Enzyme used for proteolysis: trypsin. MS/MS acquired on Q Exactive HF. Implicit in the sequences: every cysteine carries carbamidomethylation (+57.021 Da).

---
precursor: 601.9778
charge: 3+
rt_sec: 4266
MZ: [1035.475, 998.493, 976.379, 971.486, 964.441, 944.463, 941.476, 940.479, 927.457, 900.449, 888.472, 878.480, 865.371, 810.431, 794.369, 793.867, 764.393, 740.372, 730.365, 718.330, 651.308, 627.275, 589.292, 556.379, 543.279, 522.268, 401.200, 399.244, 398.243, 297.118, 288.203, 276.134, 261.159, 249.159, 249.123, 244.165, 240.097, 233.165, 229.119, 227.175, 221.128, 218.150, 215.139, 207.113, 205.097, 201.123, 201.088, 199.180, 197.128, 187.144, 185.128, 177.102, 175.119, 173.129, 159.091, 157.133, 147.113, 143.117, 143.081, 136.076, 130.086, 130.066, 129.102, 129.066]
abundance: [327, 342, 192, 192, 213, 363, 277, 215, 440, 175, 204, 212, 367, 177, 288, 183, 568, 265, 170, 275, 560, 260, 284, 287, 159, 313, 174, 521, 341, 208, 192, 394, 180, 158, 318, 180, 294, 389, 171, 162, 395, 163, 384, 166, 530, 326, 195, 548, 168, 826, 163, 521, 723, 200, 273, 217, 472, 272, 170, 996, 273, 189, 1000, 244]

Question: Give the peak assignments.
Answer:
* 129.10 = y1-H2O
* 147.11 = y1
* 865.37 = y8
* 1035.48 = y10
* 201.12 = y2-NH3
* 589.29 = y6
* 718.33 = y7
* 130.09 = y1-NH3
* 964.44 = y9
* 401.20 = y4-NH3
* 143.08 = b2
* 218.15 = y2
* 543.28 = b6

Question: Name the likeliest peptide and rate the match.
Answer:
1) AAIADTIIAVM(ox)EGNAEAK: 99%
Another precursor seems to contribute: GFAYIEFAER, 2+, precursor 601.80. Ions: y1 175.12, b2 205.10, b3 276.13, y4 522.27, y5 651.31, y6 764.39, y7 927.46, y8 998.49